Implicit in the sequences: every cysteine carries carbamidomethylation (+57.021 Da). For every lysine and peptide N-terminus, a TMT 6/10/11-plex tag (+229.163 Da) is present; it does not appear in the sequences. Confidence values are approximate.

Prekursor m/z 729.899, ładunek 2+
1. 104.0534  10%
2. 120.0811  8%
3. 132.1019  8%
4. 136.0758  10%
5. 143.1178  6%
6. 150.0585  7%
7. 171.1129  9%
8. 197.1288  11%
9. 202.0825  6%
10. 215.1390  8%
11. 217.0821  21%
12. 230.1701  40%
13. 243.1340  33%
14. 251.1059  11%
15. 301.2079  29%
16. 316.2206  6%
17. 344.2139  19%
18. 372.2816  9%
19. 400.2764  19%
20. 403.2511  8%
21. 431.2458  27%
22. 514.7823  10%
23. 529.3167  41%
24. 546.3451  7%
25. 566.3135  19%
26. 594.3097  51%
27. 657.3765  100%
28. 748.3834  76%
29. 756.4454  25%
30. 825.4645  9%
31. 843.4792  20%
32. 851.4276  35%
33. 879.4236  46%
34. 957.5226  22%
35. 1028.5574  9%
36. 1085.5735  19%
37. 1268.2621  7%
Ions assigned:
132.1019: y1
143.1178: GI-CO internal
171.1129: GI internal
202.0825: SN internal
230.1701: intact tag
243.1340: y2-H2O
301.2079: b1
372.2816: a2
400.2764: b2
431.2458: y4
529.3167: b3
657.3765: b4
756.4454: b5
825.4645: b6-H2O
843.4792: b6
957.5226: b7
1028.5574: b8
1085.5735: b9
ID: AVEQVSNAGIEL (secure, 99%)
PTMs: only the fixed ones | Formula: C60[13C]4H108N15[15N]O22 | Monoisotopic mass: 1457.7929 Da | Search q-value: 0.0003 | Organism: Danio rerio | Order not fixed by the main ion series: I10-E11

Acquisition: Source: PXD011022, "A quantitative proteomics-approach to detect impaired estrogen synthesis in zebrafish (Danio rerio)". The analysed material came from Danio rerio. Recorded for this sample: material: liver; time: 21 days exposure. Peptides were generated by digestion with trypsin. Spectrometer: Q Exactive.